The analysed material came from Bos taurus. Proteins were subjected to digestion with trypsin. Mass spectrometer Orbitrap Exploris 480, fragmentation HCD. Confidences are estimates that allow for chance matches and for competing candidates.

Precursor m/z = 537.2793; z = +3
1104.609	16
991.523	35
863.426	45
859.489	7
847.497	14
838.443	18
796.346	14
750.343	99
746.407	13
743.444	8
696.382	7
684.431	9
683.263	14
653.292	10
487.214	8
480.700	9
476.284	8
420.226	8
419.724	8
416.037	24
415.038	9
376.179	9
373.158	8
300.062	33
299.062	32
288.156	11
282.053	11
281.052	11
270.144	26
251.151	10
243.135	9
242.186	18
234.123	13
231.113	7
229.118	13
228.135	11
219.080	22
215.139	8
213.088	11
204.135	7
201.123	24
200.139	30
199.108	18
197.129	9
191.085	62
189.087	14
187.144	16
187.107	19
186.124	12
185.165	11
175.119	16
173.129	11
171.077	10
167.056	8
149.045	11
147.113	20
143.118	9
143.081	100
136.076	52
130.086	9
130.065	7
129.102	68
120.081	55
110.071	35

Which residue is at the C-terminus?
That is arginine (R).

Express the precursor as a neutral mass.
1608.816 Da, from (m/z − 1.00728) × 3.

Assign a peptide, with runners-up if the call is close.
SMSTVIKLPDESFR (very high)

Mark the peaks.
120.081: immonium F; 175.119: y1; 191.085: a2; 219.080: b2; 270.144: int STV-H2O; 288.156: int STV; 653.292: y5; 696.382: y12++; 750.343: y6; 863.426: y7; 991.523: y8; 1104.609: y9

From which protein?
Calcium-transporting ATPase (ATP2B2, A0AAA9TEJ1), residues 608 to 621.

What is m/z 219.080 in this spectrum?
You are looking at b2 at m/z 219.080, which corresponds to the first 2 residues (SM), charge 1+.